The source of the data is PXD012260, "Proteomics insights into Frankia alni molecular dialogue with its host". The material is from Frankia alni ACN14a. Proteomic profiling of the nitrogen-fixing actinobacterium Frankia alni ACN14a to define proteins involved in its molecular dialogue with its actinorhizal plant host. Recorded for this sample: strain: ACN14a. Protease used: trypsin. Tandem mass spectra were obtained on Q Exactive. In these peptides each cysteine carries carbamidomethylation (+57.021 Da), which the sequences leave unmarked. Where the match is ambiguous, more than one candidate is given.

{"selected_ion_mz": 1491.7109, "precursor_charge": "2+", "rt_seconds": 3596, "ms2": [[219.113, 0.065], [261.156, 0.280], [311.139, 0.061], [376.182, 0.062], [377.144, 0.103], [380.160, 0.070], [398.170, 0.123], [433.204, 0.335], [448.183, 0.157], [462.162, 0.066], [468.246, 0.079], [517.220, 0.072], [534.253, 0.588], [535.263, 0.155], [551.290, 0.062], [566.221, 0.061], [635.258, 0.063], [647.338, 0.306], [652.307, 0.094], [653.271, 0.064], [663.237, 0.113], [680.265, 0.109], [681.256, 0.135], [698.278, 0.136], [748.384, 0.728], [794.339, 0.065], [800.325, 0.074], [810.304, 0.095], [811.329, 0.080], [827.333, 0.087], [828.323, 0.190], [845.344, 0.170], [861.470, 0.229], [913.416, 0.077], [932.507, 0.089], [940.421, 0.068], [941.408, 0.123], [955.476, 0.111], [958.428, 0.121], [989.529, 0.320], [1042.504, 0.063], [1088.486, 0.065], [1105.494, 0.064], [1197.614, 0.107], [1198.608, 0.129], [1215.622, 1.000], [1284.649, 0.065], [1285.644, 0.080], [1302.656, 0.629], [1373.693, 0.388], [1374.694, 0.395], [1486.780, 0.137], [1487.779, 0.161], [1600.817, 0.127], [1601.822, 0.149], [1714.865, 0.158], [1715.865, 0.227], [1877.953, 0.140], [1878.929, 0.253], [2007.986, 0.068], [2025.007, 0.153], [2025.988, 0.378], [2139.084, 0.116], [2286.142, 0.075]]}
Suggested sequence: AFNDSYFIFYNNLASPEGAITLTGDNK [secure, 99%]
PTMs: none; Molecular formula: C136H196N32O44; Theoretical neutral mass: 2981.4083 Da; Intensity explained: 79%; Bonds covered: 21 of 26; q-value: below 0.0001; Protein: Tellurium resistance protein (FRAAL0606, Q0RT23); Observed mass: 2981.407 Da
Peaks accounted for: y12+ (1215.622), y7+ (748.384), y13+ (1302.656), y5+ (534.253), y14+ M+1 (1374.694), y14+ (1373.693), y4+ (433.204), y10+ (989.529), y6+ (647.338), y2+ (261.156), y8+ (861.470), y17+ M+1 (1715.865), b7-NH3+ (828.323), b7+ (845.344), y15+ M+1 (1487.779), y17+ (1714.865), b4+ (448.183), y19+ (2025.007), y16+ M+1 (1601.822), y15+ (1486.780), b6+ (698.278), b6-NH3+ (681.256), y12-NH3+ (1198.608), y16+ (1600.817), int. SYF (398.170), b8-NH3+ (941.408), b8+ (958.428), b6-H2O+ (680.265), y12-H2O+ (1197.614), int. FND (377.144), y9+ (932.507), b7-H2O+ (827.333), y13-H2O+ M+1 (1285.644), int. PEGAI (468.246), int. SYF-H2O (380.160), y19-NH3+ (2007.986), b8-H2O+ (940.421), y13-H2O+ (1284.649), b2+ (219.113), b9+ (1105.494), y3+ (376.182), int. YF (311.139)